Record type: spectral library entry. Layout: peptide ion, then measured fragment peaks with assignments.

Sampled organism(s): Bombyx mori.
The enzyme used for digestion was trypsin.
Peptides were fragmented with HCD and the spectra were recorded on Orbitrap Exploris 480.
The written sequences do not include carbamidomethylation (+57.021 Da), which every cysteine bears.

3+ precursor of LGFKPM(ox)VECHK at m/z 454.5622
143.118 ... 31 "a2";
147.113 ... 92 "y1";
158.093 ... 18;
169.134 ... 14;
171.113 ... 27 "b2";
172.109 ... 14;
173.129 ... 30;
175.119 ... 98;
177.103 ... 23;
183.112 ... 19;
186.124 ... 14;
193.098 ... 35;
197.129 ... 30;
201.124 ... 19;
209.105 ... 25;
211.108 ... 24;
215.085 ... 29;
215.140 ... 40;
232.112 ... 18;
232.141 ... 52;
237.136 ... 17;
251.168 ... 39;
264.071 ... 16;
276.171 ... 19;
280.113 ... 13;
284.172 ... 14 "y2";
290.082 ... 73;
290.146 ... 20;
294.146 ... 20;
299.173 ... 13;
308.107 ... 35;
308.682 ... 18;
309.091 ... 27;
326.118 ... 74;
358.216 ... 23;
358.717 ... 30;
368.657 ... 15;
375.647 ... 45;
391.199 ... 17;
419.760 ... 19;
444.203 ... 18 "y3";
447.904 ... 14;
451.747 ... 24;
458.705 ... 36 "y7²⁺";
506.220 ... 14;
516.273 ... 22;
519.213 ... 19;
522.754 ... 20 "y8²⁺";
567.254 ... 26;
573.243 ... 14 "y4";
597.337 ... 71;
616.341 ... 14;
624.799 ... 38 "y10²⁺";
666.277 ... 40;
671.416 ... 15;
698.388 ... 23;
701.463 ... 16;
707.351 ... 15;
794.406 ... 17;
811.438 ... 20;
834.362 ... 66;
852.405 ... 94 "y7-CH4SO";
898.399 ... 13 "y7-H2O";
916.405 ... 100 "y7"
Certainty: 0.99

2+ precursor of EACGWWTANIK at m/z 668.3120
143.118 ... 100;
145.097 ... 12;
147.113 ... 54 "y1";
155.082 ... 25;
159.092 ... 84 "imm(W)";
169.134 ... 15;
171.113 ... 63;
173.093 ... 62 "a2";
173.129 ... 22;
175.119 ... 39;
183.077 ... 24 "b2-H2O";
197.129 ... 11;
201.087 ... 18 "b2";
201.124 ... 15;
218.060 ... 26;
240.099 ... 28;
242.151 ... 22;
247.107 ... 13;
252.099 ... 26;
258.109 ... 18;
260.197 ... 19 "y2";
287.136 ... 14 "TAN internal";
309.120 ... 32;
325.187 ... 17;
330.144 ... 11;
343.109 ... 29 "b3-H2O";
343.161 ... 12;
374.241 ... 26 "y3";
400.129 ... 16 "b4-H2O";
401.221 ... 11;
404.138 ... 18 "CGW internal";
418.241 ... 12;
423.227 ... 15;
445.279 ... 33 "y4";
473.211 ... 17;
538.253 ... 14;
546.326 ... 55 "y5";
604.316 ... 14;
623.344 ... 14;
732.408 ... 76 "y6";
733.411 ... 83;
736.427 ... 14;
765.378 ... 17;
766.379 ... 22;
791.369 ... 15;
851.470 ... 15;
877.410 ... 13;
890.444 ... 28;
894.421 ... 24;
895.425 ... 51;
896.445 ... 14;
918.488 ... 12 "y7";
919.490 ... 25;
964.508 ... 12;
965.498 ... 26;
966.500 ... 45;
975.505 ... 21 "y8";
976.507 ... 51;
994.501 ... 27;
1078.579 ... 16;
1079.586 ... 30;
1095.541 ... 28;
1136.539 ... 21;
1166.584 ... 18
Certainty: 0.99

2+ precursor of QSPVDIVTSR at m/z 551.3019
120.081 ... 6;
126.055 ... 14;
129.103 ... 36;
130.087 ... 14;
136.076 ... 9;
143.119 ... 18;
147.113 ... 24;
153.067 ... 6;
157.098 ... 10;
169.134 ... 47 "PV-CO internal";
170.093 ... 38;
171.077 ... 29;
171.112 ... 8;
173.129 ... 9 "VT-CO internal";
175.119 ... 16 "y1";
185.165 ... 9;
188.104 ... 22 "a2";
197.129 ... 13 "PV internal";
198.087 ... 37 "b2-H2O";
199.072 ... 5 "b2-NH3";
201.124 ... 13 "VT internal";
216.098 ... 13 "b2";
221.104 ... 6;
225.098 ... 12;
240.136 ... 6;
242.150 ... 5;
249.099 ... 8;
257.160 ... 5;
258.145 ... 9;
262.151 ... 6 "y2";
272.162 ... 15;
275.172 ... 5;
278.115 ... 7;
284.197 ... 4;
296.125 ... 9 "b3-NH3";
312.156 ... 37 "PVD internal";
346.174 ... 7 "y3-NH3";
363.200 ... 18 "y3";
367.199 ... 6;
379.211 ... 5;
409.221 ... 10;
425.241 ... 9 "PVDI internal";
443.753 ... 13 "y8²⁺";
462.269 ... 37 "y4";
510.221 ... 5 "b5-NH3";
520.254 ... 6;
533.300 ... 9;
534.294 ... 6;
542.293 ... 15 "prec-H2O²⁺";
575.354 ... 51 "y5";
583.796 ... 7;
592.309 ... 16;
636.345 ... 6;
690.380 ... 91 "y6";
780.399 ... 4;
789.448 ... 30 "y7";
870.483 ... 7;
881.441 ... 5;
886.502 ... 100 "y8";
888.472 ... 6;
909.443 ... 12;
919.533 ... 5;
973.521 ... 6;
1037.511 ... 6
Certainty: 0.99

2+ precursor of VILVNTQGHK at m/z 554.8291
120.081 ... 8;
128.107 ... 7;
129.103 ... 93 "y1-H2O";
130.087 ... 21 "y1-NH3";
136.076 ... 38;
147.113 ... 37 "y1";
155.082 ... 8;
155.118 ... 11;
175.119 ... 26;
183.113 ... 8;
185.165 ... 100 "a2";
199.181 ... 14;
200.140 ... 44;
203.122 ... 7;
212.103 ... 6;
213.160 ... 58 "b2";
227.176 ... 7;
228.135 ... 15;
230.150 ... 6;
235.120 ... 17;
245.133 ... 7;
246.157 ... 6;
262.150 ... 7;
272.173 ... 8;
284.171 ... 7 "y2";
301.130 ... 11;
310.177 ... 32;
326.245 ... 12 "b3";
340.715 ... 9;
341.191 ... 10 "y3";
345.226 ... 7;
377.206 ... 6;
441.262 ... 9;
444.294 ... 24;
447.236 ... 7;
448.761 ... 7;
469.254 ... 7 "y4";
502.789 ... 6;
537.305 ... 6;
543.363 ... 23;
544.286 ... 33;
546.305 ... 12;
546.797 ... 7;
570.301 ... 13 "y5";
618.352 ... 6;
666.332 ... 7 "y6-H2O";
667.320 ... 7 "y6-NH3";
680.423 ... 15;
684.345 ... 39 "y6";
733.374 ... 8;
759.329 ... 7;
765.399 ... 6 "y7-H2O";
773.433 ... 14;
783.413 ... 41 "y7";
791.283 ... 14;
794.472 ... 13;
807.427 ... 9;
878.490 ... 7 "y8-H2O";
879.436 ... 10;
880.446 ... 17;
881.509 ... 39;
896.501 ... 65 "y8";
981.490 ... 21;
1074.557 ... 6
Certainty: 0.99